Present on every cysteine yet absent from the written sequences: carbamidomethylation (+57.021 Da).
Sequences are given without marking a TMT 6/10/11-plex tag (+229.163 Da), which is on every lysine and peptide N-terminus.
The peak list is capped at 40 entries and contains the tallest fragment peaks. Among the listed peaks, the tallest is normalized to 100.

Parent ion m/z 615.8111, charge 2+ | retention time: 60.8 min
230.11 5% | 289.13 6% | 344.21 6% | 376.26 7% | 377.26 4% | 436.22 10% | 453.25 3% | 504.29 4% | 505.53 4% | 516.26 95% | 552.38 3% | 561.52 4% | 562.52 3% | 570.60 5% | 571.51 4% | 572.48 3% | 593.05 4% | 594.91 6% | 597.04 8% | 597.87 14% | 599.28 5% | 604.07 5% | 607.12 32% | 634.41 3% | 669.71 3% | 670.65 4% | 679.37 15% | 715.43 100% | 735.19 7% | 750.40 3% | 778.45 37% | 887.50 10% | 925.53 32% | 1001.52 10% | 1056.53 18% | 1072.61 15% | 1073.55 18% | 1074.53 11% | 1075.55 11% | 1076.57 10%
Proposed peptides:
1. NGDYVFMR | 99%
Modified residues: only the fixed ones
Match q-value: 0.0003
Measured neutral mass: 1229.608 Da
Fragment matches:
715.43 → y5
516.26 → b3
778.45 → b5
607.12 → precursor-H2O++
925.53 → b6
1056.53 → b7
679.37 → b4
887.50 → y7
436.22 → y3-NH3
289.13 → y2-NH3
344.21 → b1
750.40 → a5
453.25 → y3
552.38 → y4

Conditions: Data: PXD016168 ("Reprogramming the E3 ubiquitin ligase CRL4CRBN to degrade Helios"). The sample was sourced from Homo sapiens. Experimental condition: run type: fraction series; strain: Jurkat; material: cells; health: T-cell acute lymphoblastic leukemia cell line; time: 4 hours; tmt channels: vehicle (DMSO) x3, ALV1 1 µM, ALV2 1 µM; fraction: 10. The peptides result from digestion with trypsin. MS instrument: Orbitrap Fusion Lumos | fragmentation: CID. Low-resolution MS/MS; allow 0.5 m/z on fragment masses.